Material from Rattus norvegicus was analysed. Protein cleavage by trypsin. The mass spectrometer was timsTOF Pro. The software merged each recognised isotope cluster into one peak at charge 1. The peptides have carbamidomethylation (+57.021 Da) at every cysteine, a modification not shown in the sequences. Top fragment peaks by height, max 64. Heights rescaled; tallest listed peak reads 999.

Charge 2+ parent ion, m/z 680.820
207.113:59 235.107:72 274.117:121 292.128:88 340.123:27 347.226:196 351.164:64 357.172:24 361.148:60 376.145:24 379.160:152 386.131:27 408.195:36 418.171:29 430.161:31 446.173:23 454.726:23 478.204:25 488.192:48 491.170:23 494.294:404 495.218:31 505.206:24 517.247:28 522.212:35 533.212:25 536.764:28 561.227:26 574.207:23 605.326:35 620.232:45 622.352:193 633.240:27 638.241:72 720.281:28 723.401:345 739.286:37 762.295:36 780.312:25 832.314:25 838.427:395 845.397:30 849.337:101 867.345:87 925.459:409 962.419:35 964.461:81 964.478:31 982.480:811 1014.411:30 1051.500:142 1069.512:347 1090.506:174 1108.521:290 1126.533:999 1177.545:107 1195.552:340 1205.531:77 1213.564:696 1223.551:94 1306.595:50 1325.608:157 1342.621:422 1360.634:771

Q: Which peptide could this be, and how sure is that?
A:
  FSGSGSGKDYSLR - 0.90

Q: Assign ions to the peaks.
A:
207.113  a(2)
235.107  b(2)
274.117  b(3)-H2O
292.128  b(3)
351.164  a(4)
361.148  b(4)-H2O
379.160  b(4)
418.171  b(5)-H2O
454.726  y(8)-NH3^2
838.427  y(7)
925.459  y(8)
964.478  y(9)-H2O
982.480  y(9)
1051.500  y(10)-H2O
1069.512  y(10)
1108.521  y(11)-H2O
1126.533  y(11)
1195.552  y(12)-H2O
1213.564  y(12)
1360.634  precursor

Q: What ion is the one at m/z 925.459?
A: m/z 925.459 is due to y(8), that is, the last 8 residues (SGKDYSLR), charge 1+.

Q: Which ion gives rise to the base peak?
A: m/z 1126.533 is due to y(11), that is, the last 11 residues (GSGSGKDYSLR), charge 1+.

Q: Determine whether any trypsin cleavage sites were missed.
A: Cleavage was missed after K8, for a total of 1.

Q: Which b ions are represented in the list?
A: b2, b3 and b4.